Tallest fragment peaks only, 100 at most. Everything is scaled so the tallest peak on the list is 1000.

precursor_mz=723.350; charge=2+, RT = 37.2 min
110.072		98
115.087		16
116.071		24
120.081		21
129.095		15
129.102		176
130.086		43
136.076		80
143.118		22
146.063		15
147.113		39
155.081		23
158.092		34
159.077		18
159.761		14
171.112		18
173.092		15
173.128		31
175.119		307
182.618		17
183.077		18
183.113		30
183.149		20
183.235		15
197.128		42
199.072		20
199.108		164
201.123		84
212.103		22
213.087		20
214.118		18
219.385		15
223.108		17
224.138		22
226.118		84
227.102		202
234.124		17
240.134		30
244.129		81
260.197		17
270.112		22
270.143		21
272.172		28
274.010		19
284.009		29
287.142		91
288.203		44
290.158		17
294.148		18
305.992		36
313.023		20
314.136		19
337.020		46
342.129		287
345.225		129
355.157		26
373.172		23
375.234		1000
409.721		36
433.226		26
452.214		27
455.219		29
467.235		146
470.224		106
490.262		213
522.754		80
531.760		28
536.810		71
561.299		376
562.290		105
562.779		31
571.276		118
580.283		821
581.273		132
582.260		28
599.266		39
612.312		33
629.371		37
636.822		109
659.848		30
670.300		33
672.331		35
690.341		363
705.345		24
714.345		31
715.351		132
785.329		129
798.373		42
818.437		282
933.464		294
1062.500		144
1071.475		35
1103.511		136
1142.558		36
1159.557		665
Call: [Acetyl]-MLPEDKEADSLR
ID confidence: 0.99
Modifications: acetylation on the N-terminus; Matched intensity: 72%
Fragment matches: 146.063 is a1, 158.092 is y1-NH3, 173.128 is internal SL-CO, 175.119 is y1, 183.113 is internal SL-H2O, 199.108 is internal PE-CO, 201.123 is internal SL, 227.102 is internal PE, 244.129 is internal DK, 287.142 is b2, 288.203 is y2, 342.129 is internal PED, 373.172 is internal EDK, 375.234 is y3, 409.721 is y7++, 467.235 is y8++, 470.224 is internal PEDK, 490.262 is y4, 522.754 is y9-H2O++, 531.760 is y9++, 561.299 is y5, 571.276 is y10-H2O++, 580.283 is y10++, 599.266 is internal PEDKE, 636.822 is y11++, 670.300 is internal PEDKEA, 672.331 is y6-H2O, 690.341 is y6, 714.345 is parent-H2O++, 818.437 is y7, 933.464 is y8, 1062.500 is y9, 1071.475 is b9, 1159.557 is y10

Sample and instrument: Origin (species): Homo sapiens. Fragmentation | HCD.